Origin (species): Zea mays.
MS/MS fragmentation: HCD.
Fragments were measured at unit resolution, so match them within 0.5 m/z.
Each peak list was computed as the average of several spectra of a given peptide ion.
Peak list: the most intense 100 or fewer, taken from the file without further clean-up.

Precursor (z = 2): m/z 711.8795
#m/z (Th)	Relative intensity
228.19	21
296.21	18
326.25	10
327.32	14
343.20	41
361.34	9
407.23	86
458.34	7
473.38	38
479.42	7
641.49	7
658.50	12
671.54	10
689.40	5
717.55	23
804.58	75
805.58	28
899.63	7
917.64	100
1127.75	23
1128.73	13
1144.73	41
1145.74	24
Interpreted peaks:
- 473.38: y4
- 717.55: y6 +LM
- 804.58: y7 +S
- 917.64: y8 +L
- 1144.73: y10 +QV
- 407.23: b3 +MM(ox)Q
- 228.19: y2-H2O
- 899.63: y8-H2O
- 1127.75: y10-NH3
- 689.40: b6-NH3
- 805.58: y7 iso1
- 1128.73: y10-NH3 iso1
- 1145.74: y10 iso1
Proposed peptide: MM(ox)QVLSLMLNVK
How sure: tentative
Competing matches: M(ox)MQVLSLMLNVK, tentative
The peaks do not settle the modification site.